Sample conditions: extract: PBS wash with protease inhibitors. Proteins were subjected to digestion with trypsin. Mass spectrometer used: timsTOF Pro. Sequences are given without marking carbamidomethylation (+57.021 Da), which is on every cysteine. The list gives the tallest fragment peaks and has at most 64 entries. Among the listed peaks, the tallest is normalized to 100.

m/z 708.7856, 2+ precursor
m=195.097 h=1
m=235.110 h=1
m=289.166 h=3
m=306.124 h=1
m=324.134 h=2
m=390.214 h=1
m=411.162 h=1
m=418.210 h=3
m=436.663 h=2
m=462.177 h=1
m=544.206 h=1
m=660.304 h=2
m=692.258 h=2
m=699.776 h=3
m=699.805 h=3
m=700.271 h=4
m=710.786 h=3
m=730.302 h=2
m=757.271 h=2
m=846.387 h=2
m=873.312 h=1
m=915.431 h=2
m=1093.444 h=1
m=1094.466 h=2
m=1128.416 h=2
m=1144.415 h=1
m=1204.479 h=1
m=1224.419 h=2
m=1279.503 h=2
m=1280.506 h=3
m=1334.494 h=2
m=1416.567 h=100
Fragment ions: 289.17 = y2, 306.12 = b3-H2O, 324.13 = b3, 411.16 = b4, 418.21 = y3, 660.30 = y5, 699.78 = p-H2O++, 700.27 = p-NH3++, 757.27 = b6, 846.39 = y6, 1093.44 = y8, 1128.42 = b9, 1204.48 = y9-H2O, 1279.50 = y10, 1416.57 = p
First choice: HGESCWNQENR
Conf.: 99%
Modified residues: only the fixed ones
Calculated monoisotopic mass: 1415.5637 Da
Share of listed intensity explained: 81%
Bond coverage: 7 of 10
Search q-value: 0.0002
Measured neutral mass: 1415.557 Da